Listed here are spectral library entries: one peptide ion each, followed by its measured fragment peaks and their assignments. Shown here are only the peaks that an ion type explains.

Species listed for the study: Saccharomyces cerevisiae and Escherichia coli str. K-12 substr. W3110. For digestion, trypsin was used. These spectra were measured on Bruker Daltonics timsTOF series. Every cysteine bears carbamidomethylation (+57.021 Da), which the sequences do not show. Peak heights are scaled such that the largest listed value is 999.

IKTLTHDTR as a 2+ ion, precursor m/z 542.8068
242.185	36	b_2
276.167	260	y_2
456.318	32	b_4
467.223	31	int LTHD
511.227	33	y_4-17
528.250	159	y_4
629.300	361	y_5
724.361	33	y_6-18
725.358	38	y_6-17
742.380	388	y_6
809.448	68	b_7
825.419	140	y_7-18
826.400	122	y_7-17
843.429	999	y_7
953.509	160	y_8-18
971.526	422	y_8
ID confidence: 99%

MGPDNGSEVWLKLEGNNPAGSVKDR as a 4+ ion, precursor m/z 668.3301
418.245	74	y_3
604.340	157	y_5
661.360	620	y_6
732.400	146	y_7
829.453	550	y_8
1114.545	197	y_11
1356.690	237	y_13
1484.781	245	y_14
1556.754	123	b_14
2270.166	143	y_21
2385.171	121	y_22
2465.191	85	y_23-17
2482.239	105	y_23
2522.208	143	y_24-17
2539.239	999	y_24
ID confidence: 98%